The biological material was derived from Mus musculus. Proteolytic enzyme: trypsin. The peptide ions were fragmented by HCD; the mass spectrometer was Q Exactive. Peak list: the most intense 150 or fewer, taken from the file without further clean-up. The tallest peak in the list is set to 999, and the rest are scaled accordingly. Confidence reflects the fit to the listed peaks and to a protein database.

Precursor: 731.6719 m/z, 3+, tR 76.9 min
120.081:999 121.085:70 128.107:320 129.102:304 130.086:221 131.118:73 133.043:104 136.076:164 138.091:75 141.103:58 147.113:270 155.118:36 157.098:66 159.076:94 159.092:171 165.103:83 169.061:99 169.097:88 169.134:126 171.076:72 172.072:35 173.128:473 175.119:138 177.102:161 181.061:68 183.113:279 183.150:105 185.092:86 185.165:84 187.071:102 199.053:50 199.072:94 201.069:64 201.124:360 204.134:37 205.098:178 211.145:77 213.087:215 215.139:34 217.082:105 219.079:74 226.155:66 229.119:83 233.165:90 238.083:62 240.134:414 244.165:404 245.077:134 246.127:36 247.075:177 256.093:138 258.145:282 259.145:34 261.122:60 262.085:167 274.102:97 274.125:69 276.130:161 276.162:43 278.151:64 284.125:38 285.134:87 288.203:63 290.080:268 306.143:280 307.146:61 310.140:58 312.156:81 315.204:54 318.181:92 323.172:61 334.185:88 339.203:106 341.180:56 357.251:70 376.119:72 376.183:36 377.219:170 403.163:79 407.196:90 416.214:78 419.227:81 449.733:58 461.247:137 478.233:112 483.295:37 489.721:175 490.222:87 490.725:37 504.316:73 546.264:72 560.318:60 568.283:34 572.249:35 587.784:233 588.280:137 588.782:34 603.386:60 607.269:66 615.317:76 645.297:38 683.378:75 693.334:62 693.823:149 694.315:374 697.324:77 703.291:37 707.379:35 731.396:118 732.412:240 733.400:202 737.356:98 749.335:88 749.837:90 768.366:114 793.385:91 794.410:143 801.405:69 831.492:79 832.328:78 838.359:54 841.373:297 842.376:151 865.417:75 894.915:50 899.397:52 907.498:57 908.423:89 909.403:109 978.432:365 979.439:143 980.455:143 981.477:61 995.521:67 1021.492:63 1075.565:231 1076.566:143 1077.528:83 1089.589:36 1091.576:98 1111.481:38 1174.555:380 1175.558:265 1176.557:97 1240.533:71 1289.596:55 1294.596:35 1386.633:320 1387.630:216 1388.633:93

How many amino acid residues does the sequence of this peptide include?
It contains 19 residues.

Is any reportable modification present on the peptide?
Yes, list carbamidomethylation on C6.

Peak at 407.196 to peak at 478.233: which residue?
The gap is 71.037, which matches alanine (A), residue mass 71.037.

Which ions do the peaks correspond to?
F immonium = 120.081, a2+ = 173.128, b3-H2O+ = 240.134, y10+ = 1174.555, y8+ = 978.432, b2+ = 201.124, y12+ = 1386.633, y1-H2O+ = 129.102, y7+ = 841.373, b3+ = 258.145, int TGF = 306.143, b2-H2O+ = 183.113, y1+ = 147.113, y10+ isotope = 1175.558, y10++ = 587.784, y1-NH3+ = 130.086, y12+ isotope = 1387.630, y8++ = 489.721, y7+ isotope = 842.376, y12++ = 693.823, y8+ isotope = 979.439, y10++ isotope = 588.280, y4+ = 478.233, C(cam) immonium = 133.043, y10+ 2nd isotope = 1176.557, y12+ 2nd isotope = 1388.633, int GFL = 318.181, y3+ = 407.196, y13-NH3++ = 749.837, int PVH = 334.185, y13-H2O++ = 749.335, y8++ isotope = 490.222, int TGFL = 419.227, int DPV = 312.156, int LC(cam)E = 403.163, int PDPVH = 546.264, F immonium isotope = 121.085, int PDPVHF = 693.334, int TGF isotope = 307.146, int PDP = 310.140, y14++ = 838.359, y11++ = 645.297, y8++ 2nd isotope = 490.725, y10++ 2nd isotope = 588.782

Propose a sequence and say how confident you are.
VTGFLC(cam)EPDPVHFSEAMEK [very high, 99%]

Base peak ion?
The signal at m/z 120.081 is annotated F immonium: the immonium ion of phenylalanine.

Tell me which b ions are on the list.
b2 and b3.